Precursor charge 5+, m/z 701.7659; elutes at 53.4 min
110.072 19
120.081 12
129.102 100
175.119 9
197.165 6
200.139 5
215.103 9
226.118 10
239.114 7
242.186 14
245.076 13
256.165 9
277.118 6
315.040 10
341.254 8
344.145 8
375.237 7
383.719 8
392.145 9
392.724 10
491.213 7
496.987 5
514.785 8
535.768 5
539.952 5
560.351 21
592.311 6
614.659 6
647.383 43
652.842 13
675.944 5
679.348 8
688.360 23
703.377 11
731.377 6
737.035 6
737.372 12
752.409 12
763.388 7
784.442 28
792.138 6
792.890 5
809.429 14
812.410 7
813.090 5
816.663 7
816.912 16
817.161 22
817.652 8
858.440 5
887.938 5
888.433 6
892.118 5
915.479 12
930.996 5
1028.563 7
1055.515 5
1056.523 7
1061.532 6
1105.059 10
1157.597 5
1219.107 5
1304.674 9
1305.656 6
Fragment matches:
  175.119 y1 +R
  375.237 y3 +SI
  560.351 y5 +GK
  647.383 y6 +S
  784.442 y7 +H
  392.724 y7^2
  915.479 y8 +M
  1028.563 y9 +L
  514.785 y9^2
  1157.597 y10 +E
  1304.674 y11 +F
  652.842 y11^2
  688.360 y12^2 +A
  752.409 y13^2 +K
  809.429 y14^2 +N
  539.952 y14^3
  1061.532 y18^2
  1105.059 y19^2 +S
  737.035 y19^3
  858.440 y22^3 +HNL
  892.118 y23^3 +T
  1055.515 y27^3
  242.186 b2 +IK
  341.254 b3 +V
  592.311 b10^2
  887.938 b15^2
  383.719 y7-18^2
  679.348 y12-18^2
  200.139 KA internal
  215.103 VD internal
  239.114 TH internal
  245.076 DE internal
  277.118 EF internal
  344.145 VDE internal
  392.145 DEF internal
  491.213 VDEF internal
  110.072 H immonium
  120.081 F immonium
  737.372 y19^3 iso1
  888.433 b15^2 iso1
ID: IKVDEFVTHNLSFDEINKAFELMHSGKSIR
Reliability: firm
Other contenders: none close
Molecular formula: C157H246N42O47S
Precursor error: +1.7 ppm
Bond coverage: 20 of 29
From protein: Alcohol dehydrogenase class-3 (ADH5, P11766)
Residues: 340-369
Neutral mass: 3503.793 Da

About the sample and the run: Material from Homo sapiens was analysed. Cleaved with trypsin. Peptide fragmentation: HCD.